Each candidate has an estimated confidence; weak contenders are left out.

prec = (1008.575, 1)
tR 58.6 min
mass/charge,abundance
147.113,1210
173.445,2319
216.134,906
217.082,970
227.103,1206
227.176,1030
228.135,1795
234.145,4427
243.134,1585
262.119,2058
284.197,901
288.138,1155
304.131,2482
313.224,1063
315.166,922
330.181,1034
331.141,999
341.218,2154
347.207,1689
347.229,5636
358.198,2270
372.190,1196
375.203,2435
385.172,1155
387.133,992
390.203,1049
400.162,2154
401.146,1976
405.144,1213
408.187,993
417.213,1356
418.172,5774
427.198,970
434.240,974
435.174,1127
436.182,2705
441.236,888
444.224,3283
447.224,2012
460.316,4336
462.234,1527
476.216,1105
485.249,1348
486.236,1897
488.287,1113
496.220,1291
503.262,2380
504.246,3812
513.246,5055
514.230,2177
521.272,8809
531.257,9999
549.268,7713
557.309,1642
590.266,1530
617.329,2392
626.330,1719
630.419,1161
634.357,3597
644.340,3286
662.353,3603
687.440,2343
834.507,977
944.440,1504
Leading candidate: SSFGGLILSK [firm]
Elemental formula: C46H77N11O14
Intensity explained: 52%
Taxon: Homo sapiens
Precursor neutral mass: 1007.568 Da
Residues the ladder does not order: none
What each peak is: [(147.113, "y1"), (234.145, "y2"), (347.229, "y3"), (460.316, "y4"), (630.419, "y6"), (687.440, "y7"), (834.507, "y8"), (436.182, "b5"), (549.268, "b6"), (662.353, "b7"), (216.134, "y2-H2O"), (418.172, "b5-H2O"), (531.257, "b6-H2O"), (644.340, "b7-H2O"), (408.187, "a5"), (521.272, "a6"), (634.357, "a7"), (228.135, "int. GGL"), (262.119, "int. FGG"), (284.197, "int. GLI"), (341.218, "int. GGLI"), (375.203, "int. FGGL")]

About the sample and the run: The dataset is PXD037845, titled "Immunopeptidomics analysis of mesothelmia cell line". This one is from Homo sapiens. The peptides were not produced by a protease digestion step. Recorded on Orbitrap Fusion.